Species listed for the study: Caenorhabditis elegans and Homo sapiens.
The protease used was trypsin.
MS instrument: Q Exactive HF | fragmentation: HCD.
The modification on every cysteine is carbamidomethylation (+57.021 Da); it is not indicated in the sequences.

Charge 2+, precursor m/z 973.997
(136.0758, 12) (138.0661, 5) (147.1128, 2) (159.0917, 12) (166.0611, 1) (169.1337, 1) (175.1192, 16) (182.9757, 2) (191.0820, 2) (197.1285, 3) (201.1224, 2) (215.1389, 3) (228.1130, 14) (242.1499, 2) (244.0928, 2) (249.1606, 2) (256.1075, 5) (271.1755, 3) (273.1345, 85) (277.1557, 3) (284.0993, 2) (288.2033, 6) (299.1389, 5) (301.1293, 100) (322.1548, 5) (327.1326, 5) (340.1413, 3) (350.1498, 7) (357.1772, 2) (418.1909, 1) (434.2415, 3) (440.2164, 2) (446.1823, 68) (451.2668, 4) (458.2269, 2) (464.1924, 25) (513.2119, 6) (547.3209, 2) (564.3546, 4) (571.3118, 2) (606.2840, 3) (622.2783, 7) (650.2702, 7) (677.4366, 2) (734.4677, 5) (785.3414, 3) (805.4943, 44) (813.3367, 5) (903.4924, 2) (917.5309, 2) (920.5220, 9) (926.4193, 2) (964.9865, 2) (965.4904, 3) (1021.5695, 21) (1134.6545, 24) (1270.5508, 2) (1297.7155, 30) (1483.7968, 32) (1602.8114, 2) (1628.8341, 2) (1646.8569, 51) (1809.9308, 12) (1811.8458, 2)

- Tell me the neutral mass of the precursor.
  By the relation M = (m/z − 1.00728) × 2, M is 1945.979 Da.

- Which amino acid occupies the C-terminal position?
  Arginine, R.

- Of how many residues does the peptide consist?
  Residues: 15.

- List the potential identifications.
  HYYWYLTDAGILYLR (99%)

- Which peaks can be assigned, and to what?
  175.1192 y(1), 288.2033 y(2), 451.2668 y(3), 564.3546 y(4), 677.4366 y(5), 805.4943 y(7), 920.5220 y(8), 1021.5695 y(9), 1134.6545 y(10), 1297.7155 y(11), 1483.7968 y(12), 1646.8569 y(13), 1809.9308 y(14), 301.1293 b(2), 464.1924 b(3), 650.2702 b(4), 813.3367 b(5), 926.4193 b(6), 1270.5508 b(10), 271.1755 y(2)-NH3, 434.2415 y(3)-NH3, 547.3209 y(4)-NH3, 903.4924 y(8)-NH3, 446.1823 b(3)-H2O, 273.1345 a(2), 622.2783 a(4), 785.3414 a(5), 964.9865 precursor-H2O 2+, 965.4904 precursor-NH3 2+, 197.1285 internal LT-H2O, 215.1389 internal LT, 242.1499 internal AGI, 244.0928 internal DAG, 249.1606 internal YL-CO, 277.1557 internal YL, 299.1389 internal YY-CO, 322.1548 internal YW-CO, 327.1326 internal YY, 350.1498 internal YW, 357.1772 internal DAGI, 513.2119 internal YYW, 136.0758 immonium Y, 159.0917 immonium W

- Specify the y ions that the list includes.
  y1, y2, y3, y4, y5, y7, y8, y9, y10, y11, y12, y13 and y14.

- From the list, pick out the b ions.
  b2, b3, b4, b5, b6 and b10.